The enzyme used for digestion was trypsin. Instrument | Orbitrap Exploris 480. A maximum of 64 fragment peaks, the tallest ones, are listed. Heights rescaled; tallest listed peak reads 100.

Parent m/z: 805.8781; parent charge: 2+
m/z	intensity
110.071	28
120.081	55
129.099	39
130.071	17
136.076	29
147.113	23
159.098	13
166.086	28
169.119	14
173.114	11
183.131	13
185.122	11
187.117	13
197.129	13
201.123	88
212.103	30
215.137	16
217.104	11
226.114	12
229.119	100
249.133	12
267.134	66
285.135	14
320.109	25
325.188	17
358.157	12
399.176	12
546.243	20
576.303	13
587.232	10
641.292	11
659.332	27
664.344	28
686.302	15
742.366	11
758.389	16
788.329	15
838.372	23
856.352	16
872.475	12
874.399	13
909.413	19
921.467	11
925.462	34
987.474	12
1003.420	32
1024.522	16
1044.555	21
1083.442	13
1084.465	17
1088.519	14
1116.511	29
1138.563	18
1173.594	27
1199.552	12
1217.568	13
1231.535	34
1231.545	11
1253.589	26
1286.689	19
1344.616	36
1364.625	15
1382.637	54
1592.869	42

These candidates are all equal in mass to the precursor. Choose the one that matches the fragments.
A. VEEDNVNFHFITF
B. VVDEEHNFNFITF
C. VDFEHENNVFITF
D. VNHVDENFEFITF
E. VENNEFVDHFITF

A
Looking at matched b and y ions, we get 15 for A, 5 for B, 5 for C, 5 for D and 8 for E.

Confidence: confident
Fragment ions:
110.071: imm H
120.081: imm F
166.086: y1
197.129: internal IT-18
201.123: a2
215.137: internal IT
229.119: b2
267.134: y2
285.135: internal FH
358.157: b3
399.176: internal NFH
546.243: internal NFHF
587.232: b5
664.344: y5
686.302: b6
925.462: y7
1024.522: y8
1084.465: b9
1138.563: y9
1231.535: b10
1253.589: y10
1344.616: b11
1364.625: y11-18
1382.637: y11